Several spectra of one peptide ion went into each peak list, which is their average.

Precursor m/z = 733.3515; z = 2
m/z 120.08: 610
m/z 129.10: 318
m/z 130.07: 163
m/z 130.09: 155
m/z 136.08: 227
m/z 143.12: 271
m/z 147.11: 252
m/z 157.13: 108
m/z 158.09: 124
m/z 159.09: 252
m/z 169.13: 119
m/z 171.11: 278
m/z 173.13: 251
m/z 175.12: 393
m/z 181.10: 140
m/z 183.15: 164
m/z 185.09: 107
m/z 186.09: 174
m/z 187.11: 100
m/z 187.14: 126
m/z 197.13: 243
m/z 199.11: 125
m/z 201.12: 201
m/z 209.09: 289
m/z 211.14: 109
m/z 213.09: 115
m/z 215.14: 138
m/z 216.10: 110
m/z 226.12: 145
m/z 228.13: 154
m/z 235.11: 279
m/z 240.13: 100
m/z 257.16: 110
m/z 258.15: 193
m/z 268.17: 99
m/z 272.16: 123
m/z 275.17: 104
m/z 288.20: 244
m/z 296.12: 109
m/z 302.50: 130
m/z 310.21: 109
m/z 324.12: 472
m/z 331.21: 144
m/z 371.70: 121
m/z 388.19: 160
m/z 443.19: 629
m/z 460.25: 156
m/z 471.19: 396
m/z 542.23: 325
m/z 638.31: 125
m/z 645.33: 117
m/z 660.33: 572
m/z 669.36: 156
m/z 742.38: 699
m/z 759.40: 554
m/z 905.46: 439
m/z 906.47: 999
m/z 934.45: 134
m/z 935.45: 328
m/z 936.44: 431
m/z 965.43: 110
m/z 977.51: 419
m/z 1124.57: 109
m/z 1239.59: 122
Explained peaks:
175.12: y(1) +R
331.21: y(3) +GV
460.25: y(4) +E
660.33: y(6) +AE
759.40: y(7) +V
906.47: y(8) +F
977.51: y(9) +A
1124.57: y(10) +F
1239.59: y(11) +D
158.09: y(1)-NH3
257.16: y(2)-NH3
209.09: b(2)-H2O
324.12: b(3)-H2O
471.19: b(4)-H2O
542.23: b(5)-H2O
199.11: a(2)
143.12: internal VA-CO
171.11: internal VA
185.09: internal PD-CO
213.09: internal PD
120.08: Imm-F
First choice: EPDFAFVAEEGVR 99%
Modifications: none; Chemical formula: C66H96N16O22; Explained intensity: 44%; Backbone bonds with an ion: 9 of 12; Protein match: o-succinylbenzoate synthase (menC, P29208); Protein positions: 218-230; Organism: Escherichia coli

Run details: Derived from Escherichia coli. The technique used to fragment the peptides was HCD.